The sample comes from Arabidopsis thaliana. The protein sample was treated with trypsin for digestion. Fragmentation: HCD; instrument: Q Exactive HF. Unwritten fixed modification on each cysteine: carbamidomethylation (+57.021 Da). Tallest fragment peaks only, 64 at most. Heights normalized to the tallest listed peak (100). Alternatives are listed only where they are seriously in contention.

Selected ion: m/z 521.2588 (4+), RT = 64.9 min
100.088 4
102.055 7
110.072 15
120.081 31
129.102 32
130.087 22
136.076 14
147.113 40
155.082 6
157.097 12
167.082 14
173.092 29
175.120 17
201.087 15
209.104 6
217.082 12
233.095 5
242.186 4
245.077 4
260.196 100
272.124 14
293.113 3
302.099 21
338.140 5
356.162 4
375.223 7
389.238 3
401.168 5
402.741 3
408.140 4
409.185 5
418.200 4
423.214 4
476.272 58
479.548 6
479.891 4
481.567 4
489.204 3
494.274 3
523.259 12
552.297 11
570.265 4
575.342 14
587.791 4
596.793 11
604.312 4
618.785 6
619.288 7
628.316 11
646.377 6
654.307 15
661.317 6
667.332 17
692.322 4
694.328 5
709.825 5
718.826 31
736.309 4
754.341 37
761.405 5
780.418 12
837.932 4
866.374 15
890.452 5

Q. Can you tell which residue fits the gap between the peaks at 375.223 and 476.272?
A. The gap equals 101.049 and corresponds to threonine (T), which has a residue mass of 101.048.

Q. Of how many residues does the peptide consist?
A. A total of 18 residues.

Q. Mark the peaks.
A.
y(1) 147.113
y(2) 260.196
y(3) 375.223
y(4) 476.272
y(5) 575.342
y(6) 646.377
y(7) 761.405
y(8) 890.452
y(10)++ 587.791
y(15)+++ 604.312
b(2) 201.087
b(3) 272.124
b(4) 409.185
b(9)++ 523.259
b(10)++ 596.793
b(11)++ 661.317
b(12)++ 718.826
b(12)+++ 479.548
b(13)++ 754.341
y(1)-H2O 129.102
y(1)-NH3 130.087
y(2)-H2O 242.186
b(12)-H2O++ 709.825
a(2) 173.092
int(AH) 209.104
int(TD) 217.082
int(ED) 245.077
Imm-E 102.055
Imm-H 110.072
Imm-F 120.081

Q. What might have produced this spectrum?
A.
1. AEAHEKLEHFEDAVTDLK	99%
Apparently also in the isolation window: EMLDYEIK, 2+, precursor 520.75. Ions: y(3) 389.238, b(4) 489.204, y(5) 667.332, y(6) 780.418